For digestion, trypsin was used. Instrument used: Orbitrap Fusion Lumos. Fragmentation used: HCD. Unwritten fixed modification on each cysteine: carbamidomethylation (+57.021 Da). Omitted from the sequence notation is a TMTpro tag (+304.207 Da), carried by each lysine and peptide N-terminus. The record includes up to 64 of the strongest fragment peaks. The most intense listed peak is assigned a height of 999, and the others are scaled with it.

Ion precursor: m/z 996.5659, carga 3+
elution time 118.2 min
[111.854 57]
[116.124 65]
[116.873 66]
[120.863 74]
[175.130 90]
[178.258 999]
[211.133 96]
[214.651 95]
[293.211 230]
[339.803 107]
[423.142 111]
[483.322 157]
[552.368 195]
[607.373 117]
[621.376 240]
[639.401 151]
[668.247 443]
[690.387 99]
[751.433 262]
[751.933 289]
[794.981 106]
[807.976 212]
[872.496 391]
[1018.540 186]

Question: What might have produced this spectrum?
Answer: LKDFEPYLEILESYSTK
Confidence: very high, 99%

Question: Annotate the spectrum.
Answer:
b3++	483.322
y2	552.368
b5++	621.376
y3	639.401
b7++	751.433
b7++ isotope	751.933
b8++	807.976
b9++	872.496
y6	1018.540

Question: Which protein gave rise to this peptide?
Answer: Sphingosine-1-phosphate lyase 1 (Sgpl1, Q8R0X7), residues 9 to 25.